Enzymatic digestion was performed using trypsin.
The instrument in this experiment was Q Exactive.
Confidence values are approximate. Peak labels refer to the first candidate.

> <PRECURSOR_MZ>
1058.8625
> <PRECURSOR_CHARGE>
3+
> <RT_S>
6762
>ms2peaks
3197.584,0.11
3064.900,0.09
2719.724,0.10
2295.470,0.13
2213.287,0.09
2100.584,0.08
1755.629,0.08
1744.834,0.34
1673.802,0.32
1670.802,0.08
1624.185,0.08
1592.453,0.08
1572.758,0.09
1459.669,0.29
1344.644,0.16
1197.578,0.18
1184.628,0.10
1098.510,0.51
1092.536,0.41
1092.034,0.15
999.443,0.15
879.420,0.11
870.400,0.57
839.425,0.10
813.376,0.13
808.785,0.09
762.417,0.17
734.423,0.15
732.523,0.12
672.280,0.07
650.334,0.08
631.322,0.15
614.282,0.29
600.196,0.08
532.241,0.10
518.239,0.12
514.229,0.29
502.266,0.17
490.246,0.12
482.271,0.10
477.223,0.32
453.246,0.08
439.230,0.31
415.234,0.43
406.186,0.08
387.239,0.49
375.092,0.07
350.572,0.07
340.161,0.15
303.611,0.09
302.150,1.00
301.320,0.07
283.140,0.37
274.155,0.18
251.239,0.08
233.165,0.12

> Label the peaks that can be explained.
283.140 int(PGQ)
302.150 int(PGF)
340.161 int(PGQG)
406.186 y3
415.234 int(PGFI)
439.230 int(PGQGV)
477.223 y4
502.266 int(PGFIS)
514.229 b5-H2O
532.241 b5
614.282 y5
813.376 y7
870.400 y8
879.420 b8
999.443 y9
1092.034 y21++
1098.510 y10
1197.578 y11
1344.644 y12
1459.669 y13
1572.758 y14
1673.802 y15
1744.834 y16

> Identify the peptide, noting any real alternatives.
ETPGFISFLPGQGVATLDFVVEGAQHAC[Carbamidomethyl]AR [0.99]

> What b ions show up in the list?
b5 and b8.

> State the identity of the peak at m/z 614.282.
The annotation at m/z 614.282 is y5, which stands for the last 5 residues (HACAR), charge 1+.